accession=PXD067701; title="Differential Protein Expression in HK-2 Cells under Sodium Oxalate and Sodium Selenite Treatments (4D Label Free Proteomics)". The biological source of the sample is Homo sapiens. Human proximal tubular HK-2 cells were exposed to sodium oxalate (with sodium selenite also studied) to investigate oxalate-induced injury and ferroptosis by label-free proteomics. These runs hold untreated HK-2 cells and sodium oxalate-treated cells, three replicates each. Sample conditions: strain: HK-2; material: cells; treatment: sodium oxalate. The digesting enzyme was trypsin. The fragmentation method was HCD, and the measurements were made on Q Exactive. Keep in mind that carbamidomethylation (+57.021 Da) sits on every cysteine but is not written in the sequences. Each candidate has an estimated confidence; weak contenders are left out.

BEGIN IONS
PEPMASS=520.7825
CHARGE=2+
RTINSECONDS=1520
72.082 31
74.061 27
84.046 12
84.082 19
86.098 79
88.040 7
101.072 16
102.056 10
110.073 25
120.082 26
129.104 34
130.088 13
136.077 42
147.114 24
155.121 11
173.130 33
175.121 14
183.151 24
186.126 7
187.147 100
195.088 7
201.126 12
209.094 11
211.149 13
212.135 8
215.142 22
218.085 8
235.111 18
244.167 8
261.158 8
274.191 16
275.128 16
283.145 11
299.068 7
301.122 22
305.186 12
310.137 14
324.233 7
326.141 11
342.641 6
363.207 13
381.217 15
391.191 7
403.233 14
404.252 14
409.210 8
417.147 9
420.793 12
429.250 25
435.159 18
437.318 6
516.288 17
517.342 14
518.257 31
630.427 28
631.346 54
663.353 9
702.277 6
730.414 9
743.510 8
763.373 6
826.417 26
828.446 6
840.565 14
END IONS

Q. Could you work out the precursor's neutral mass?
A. Multiplying (m/z − 1.00728) by 2 gives a neutral mass of 1039.550 Da.

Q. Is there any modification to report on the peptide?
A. No, nothing to report.

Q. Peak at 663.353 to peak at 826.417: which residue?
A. A residue mass of 163.063, that of tyrosine (Y), matches the observed gap of 163.064.

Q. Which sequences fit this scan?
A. TIYFSPANK - 99%

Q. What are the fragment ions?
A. y1 +K (147.114) | y2 +N (261.158) | y4 +PA (429.250) | y5 +S (516.288) | y6 +F (663.353) | y7 +Y (826.417) | b2 +TI (215.142) | y1-H2O (129.104) | y1-NH3 (130.088) | a1 (74.061) | a2 (187.147) | internal-PAN (283.145) | K-NH3 immonium (84.082) | L/I immonium (86.098) | F immonium (120.082) | Y immonium (136.077)